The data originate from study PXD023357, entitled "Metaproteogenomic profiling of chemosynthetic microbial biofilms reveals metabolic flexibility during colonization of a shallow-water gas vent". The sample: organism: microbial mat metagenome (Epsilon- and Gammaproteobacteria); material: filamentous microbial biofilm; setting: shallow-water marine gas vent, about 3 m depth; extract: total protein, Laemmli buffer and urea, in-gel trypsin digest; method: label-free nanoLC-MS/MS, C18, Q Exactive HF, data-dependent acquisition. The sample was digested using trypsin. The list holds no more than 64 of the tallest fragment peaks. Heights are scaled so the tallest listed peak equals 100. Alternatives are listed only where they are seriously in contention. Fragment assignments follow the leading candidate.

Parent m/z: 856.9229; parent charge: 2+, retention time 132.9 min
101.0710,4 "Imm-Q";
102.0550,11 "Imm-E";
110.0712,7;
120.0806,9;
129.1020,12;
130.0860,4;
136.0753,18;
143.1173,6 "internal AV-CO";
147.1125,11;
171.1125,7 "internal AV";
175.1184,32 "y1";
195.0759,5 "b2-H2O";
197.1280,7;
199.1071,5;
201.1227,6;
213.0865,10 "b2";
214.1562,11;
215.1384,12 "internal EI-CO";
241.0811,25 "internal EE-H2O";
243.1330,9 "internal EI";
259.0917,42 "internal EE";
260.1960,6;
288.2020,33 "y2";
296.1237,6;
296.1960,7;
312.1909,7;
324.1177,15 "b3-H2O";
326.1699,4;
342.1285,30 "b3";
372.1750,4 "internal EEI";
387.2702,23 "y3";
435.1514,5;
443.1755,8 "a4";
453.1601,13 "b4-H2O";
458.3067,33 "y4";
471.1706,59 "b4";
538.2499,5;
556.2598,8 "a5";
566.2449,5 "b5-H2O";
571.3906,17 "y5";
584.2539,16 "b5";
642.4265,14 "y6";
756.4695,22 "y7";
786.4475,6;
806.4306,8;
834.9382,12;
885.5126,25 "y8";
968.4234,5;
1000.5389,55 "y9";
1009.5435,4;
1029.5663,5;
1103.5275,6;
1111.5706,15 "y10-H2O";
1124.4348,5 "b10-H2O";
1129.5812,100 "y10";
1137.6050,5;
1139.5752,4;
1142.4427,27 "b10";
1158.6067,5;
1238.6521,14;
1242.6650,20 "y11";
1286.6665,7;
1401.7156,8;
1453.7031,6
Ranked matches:
  (pyro)-QTEEIEDENALAVIR	99%
Monoisotopic mass: 1711.8265 Da | Precursor mass error: +2.8 ppm | Matched intensity: 76%